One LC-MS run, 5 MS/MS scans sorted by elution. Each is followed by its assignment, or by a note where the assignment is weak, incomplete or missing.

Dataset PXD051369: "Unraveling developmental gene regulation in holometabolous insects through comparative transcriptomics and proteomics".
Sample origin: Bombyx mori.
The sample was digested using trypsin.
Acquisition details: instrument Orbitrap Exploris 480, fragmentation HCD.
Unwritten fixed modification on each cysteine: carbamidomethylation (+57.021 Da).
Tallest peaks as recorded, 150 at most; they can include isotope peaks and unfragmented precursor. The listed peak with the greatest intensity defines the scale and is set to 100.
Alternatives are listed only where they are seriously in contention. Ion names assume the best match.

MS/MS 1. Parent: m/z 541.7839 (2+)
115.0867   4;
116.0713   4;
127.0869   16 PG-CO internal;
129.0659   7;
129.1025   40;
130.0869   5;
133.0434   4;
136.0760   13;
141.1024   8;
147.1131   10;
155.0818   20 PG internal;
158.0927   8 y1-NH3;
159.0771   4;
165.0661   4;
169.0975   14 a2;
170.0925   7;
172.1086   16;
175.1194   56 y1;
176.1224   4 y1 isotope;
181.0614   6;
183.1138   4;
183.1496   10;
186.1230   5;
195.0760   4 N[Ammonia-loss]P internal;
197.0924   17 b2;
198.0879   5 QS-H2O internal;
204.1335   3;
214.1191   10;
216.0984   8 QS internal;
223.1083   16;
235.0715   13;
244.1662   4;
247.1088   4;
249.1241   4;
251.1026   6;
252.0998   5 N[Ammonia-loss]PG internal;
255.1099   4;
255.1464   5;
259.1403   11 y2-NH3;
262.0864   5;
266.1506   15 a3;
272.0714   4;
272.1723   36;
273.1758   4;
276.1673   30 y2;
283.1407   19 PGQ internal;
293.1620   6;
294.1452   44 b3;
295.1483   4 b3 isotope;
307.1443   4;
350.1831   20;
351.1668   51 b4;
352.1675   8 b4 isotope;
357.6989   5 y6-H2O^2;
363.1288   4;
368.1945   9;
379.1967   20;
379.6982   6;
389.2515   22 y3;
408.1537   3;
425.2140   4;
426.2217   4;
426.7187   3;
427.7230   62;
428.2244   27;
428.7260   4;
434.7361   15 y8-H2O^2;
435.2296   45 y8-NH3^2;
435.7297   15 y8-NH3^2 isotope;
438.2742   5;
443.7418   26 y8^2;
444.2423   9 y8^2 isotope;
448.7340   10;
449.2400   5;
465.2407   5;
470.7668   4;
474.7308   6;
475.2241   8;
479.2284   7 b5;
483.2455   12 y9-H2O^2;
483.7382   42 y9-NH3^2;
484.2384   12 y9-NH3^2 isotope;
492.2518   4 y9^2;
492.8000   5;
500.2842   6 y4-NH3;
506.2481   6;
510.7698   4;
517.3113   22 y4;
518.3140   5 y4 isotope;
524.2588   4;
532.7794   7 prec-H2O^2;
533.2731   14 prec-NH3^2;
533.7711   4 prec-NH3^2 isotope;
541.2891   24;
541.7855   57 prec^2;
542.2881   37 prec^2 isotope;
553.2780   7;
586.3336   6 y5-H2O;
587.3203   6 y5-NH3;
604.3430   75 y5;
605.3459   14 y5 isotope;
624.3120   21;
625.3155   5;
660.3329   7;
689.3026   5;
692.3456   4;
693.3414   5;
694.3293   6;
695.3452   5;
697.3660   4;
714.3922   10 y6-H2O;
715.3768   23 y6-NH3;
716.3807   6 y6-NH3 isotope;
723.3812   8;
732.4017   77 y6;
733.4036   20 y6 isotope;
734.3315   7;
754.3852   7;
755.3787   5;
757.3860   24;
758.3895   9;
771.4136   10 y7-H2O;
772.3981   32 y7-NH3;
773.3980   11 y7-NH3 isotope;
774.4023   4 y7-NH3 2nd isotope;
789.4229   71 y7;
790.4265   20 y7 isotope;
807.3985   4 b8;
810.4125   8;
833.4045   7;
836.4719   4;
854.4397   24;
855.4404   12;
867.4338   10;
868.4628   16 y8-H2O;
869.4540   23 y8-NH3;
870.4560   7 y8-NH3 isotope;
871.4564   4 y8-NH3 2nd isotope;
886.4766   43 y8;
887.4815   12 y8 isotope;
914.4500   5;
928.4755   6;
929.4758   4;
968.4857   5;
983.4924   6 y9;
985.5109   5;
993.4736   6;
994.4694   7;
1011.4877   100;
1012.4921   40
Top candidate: VN[Ammonia-loss]PGQSQITR - 75% or another sequence or form - 25%

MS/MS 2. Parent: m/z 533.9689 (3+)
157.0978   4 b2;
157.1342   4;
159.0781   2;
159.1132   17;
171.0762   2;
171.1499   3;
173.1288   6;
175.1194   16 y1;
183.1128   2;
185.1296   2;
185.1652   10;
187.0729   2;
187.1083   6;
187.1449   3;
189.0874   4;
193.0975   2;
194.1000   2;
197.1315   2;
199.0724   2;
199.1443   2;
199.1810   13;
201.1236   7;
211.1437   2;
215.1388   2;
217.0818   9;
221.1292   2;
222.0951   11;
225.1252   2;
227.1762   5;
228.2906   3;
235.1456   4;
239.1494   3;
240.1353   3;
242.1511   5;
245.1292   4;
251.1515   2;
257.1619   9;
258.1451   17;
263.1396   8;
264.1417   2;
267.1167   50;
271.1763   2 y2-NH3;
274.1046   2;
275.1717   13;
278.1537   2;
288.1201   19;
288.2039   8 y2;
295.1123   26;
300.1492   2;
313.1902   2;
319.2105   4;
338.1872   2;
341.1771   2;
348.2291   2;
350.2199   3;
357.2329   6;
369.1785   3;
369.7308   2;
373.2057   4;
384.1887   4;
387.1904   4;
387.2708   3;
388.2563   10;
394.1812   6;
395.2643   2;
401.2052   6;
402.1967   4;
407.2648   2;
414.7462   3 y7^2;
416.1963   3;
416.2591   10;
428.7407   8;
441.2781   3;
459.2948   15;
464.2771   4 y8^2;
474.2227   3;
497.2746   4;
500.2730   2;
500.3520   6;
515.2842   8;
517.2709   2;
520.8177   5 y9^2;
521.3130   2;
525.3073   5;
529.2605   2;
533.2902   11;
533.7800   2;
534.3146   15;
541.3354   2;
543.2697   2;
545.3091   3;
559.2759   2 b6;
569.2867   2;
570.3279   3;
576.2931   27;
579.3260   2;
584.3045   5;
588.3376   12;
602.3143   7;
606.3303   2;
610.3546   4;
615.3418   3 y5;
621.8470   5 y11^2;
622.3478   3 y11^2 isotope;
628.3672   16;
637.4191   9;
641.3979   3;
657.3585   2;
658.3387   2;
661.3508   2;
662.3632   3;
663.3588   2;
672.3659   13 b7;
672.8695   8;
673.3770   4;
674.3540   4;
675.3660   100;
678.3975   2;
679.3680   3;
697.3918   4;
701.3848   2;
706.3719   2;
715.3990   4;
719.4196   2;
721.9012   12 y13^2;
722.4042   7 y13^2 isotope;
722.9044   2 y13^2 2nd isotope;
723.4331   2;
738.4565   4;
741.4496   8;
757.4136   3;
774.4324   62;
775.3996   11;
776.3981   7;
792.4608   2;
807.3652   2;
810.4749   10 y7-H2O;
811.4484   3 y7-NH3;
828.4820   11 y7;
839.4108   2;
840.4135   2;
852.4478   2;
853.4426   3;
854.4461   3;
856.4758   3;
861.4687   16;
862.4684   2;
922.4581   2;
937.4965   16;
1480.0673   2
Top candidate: GVVTSDIVGRPTEIR via the M+1 peak - 85% or another sequence or form - 15%
Matched intensity: 12%
Residues the ladder does not order: G1-V2, V3-T4, S5-D6, G9-R10, P11-E13

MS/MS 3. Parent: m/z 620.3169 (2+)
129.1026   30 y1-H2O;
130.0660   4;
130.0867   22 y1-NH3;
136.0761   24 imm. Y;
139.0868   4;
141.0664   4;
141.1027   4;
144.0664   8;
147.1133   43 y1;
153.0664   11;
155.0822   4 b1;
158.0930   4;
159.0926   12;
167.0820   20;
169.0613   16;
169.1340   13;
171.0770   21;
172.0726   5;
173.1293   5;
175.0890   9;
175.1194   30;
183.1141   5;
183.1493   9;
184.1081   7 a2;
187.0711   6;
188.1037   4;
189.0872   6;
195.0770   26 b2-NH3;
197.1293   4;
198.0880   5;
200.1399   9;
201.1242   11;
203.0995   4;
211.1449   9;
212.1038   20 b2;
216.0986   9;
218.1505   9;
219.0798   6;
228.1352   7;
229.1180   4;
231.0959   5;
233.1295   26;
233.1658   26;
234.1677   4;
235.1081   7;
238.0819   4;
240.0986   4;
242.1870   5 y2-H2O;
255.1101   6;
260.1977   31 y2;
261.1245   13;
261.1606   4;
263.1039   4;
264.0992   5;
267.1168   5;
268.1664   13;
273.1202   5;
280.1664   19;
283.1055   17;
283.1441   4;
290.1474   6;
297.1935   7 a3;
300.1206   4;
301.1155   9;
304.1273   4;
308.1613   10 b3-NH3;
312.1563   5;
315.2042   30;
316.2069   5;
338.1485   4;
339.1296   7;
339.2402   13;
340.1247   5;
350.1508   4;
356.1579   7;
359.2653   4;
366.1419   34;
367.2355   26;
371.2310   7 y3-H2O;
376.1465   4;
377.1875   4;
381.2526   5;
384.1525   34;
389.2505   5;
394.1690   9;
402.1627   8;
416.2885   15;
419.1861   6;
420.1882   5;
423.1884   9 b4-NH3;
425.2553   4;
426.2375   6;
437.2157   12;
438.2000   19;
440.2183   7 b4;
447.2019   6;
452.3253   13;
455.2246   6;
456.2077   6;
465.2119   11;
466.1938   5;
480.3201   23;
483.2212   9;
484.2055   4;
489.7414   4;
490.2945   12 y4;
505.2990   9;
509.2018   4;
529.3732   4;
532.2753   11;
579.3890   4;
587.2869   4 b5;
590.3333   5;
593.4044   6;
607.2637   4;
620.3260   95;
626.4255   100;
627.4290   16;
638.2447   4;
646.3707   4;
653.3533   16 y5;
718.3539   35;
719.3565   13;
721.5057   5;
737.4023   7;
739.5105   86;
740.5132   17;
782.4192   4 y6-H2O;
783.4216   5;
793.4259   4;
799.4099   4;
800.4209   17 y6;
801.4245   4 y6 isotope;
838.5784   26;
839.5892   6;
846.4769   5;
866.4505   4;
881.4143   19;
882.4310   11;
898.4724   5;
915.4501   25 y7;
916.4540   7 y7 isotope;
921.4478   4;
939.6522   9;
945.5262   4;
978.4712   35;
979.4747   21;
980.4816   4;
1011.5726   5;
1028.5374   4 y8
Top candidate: [Delta:H(2)C(2)]-QGLDFYTELK - 75% or another sequence or form - 25%

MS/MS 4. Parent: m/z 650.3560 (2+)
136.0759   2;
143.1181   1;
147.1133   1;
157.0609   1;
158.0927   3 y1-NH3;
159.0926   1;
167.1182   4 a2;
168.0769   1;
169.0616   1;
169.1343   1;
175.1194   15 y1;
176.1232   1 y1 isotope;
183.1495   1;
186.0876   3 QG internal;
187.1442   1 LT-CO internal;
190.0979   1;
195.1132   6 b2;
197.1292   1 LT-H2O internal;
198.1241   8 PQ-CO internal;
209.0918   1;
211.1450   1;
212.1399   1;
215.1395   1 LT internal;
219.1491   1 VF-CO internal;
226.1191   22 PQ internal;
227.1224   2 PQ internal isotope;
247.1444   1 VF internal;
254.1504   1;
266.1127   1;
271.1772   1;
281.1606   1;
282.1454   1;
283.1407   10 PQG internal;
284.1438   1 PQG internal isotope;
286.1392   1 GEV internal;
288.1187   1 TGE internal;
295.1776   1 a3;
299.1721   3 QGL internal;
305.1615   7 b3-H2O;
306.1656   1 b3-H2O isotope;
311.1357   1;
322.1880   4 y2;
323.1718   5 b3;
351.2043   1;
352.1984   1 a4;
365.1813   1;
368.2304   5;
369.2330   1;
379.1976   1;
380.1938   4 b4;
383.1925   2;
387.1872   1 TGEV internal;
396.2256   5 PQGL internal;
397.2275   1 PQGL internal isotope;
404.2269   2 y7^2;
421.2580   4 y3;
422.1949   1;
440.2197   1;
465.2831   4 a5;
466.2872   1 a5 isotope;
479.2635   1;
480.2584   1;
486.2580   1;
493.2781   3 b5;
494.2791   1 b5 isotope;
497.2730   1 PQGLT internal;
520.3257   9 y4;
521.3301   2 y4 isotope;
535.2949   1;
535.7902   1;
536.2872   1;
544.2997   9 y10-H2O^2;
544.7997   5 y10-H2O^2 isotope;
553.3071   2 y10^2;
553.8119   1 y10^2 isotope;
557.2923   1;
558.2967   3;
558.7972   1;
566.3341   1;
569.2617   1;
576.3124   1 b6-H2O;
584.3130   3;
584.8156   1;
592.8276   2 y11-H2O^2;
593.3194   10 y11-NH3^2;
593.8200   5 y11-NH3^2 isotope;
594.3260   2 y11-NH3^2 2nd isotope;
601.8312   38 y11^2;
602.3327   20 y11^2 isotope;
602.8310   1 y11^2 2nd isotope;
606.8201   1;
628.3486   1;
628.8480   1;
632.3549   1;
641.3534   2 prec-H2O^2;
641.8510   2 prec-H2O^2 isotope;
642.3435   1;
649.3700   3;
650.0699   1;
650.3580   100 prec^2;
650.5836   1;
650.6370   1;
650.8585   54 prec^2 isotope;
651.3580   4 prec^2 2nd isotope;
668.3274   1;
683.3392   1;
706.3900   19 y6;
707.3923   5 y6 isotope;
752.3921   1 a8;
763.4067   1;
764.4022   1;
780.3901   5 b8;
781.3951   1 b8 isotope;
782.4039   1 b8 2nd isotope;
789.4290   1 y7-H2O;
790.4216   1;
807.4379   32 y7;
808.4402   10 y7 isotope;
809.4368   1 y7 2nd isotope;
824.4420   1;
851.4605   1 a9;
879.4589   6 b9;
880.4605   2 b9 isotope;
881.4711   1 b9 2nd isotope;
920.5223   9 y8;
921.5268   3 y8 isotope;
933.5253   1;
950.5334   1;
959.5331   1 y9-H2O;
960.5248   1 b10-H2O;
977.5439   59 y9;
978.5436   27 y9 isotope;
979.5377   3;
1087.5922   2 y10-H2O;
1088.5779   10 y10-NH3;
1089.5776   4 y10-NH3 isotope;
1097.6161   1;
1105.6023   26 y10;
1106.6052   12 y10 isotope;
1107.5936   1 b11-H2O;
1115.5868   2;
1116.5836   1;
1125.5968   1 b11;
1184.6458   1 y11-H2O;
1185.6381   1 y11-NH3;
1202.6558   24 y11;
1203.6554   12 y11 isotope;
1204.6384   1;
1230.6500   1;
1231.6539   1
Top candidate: PPQGLTGEVVFR - 99%
Matched intensity: 91%
From protein: Putative defense protein (Q008X1)
Residues the ladder does not order: G7-E8

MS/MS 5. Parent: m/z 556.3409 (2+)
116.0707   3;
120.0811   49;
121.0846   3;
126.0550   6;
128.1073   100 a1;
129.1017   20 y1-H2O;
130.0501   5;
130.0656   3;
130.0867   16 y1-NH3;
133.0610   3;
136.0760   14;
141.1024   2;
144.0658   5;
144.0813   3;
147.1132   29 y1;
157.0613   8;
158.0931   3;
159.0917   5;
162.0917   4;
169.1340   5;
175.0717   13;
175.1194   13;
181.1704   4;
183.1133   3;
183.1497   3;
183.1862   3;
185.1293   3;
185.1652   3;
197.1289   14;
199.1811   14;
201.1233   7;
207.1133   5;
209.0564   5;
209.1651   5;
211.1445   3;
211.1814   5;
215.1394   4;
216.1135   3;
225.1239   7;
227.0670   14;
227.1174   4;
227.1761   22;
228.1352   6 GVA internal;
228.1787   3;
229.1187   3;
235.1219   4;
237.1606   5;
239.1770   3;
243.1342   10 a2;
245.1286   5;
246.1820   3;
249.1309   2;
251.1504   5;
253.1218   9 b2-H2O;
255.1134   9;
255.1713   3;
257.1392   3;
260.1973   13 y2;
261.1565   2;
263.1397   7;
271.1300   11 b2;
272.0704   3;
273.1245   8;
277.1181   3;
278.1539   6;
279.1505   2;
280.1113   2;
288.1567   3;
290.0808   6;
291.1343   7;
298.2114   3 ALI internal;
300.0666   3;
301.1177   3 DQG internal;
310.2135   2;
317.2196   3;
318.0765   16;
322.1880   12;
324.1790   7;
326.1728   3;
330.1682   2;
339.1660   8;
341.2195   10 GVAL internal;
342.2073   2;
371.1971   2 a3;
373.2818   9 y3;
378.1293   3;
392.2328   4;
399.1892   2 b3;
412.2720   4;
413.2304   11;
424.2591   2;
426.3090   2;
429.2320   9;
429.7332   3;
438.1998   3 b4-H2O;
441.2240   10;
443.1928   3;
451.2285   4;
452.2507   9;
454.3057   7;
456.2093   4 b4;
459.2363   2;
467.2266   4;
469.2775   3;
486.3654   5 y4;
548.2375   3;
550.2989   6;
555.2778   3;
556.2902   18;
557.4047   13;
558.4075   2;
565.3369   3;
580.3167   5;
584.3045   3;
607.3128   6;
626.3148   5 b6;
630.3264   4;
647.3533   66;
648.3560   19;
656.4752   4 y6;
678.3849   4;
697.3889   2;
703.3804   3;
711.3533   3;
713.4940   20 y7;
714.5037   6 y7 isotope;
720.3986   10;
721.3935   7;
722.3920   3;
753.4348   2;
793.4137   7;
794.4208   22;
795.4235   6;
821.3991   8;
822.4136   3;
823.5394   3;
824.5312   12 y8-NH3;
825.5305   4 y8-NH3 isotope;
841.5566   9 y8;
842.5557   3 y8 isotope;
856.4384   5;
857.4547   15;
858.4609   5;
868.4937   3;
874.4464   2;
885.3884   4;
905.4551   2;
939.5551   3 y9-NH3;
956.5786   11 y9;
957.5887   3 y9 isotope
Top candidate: [Acetyl]-LDQGVALILK - 90%
Matched intensity: 30%
From protein: N-sulfoglucosamine sulfohydrolase (A0A8R2AMQ8)
Residues the ladder does not order: V5-A6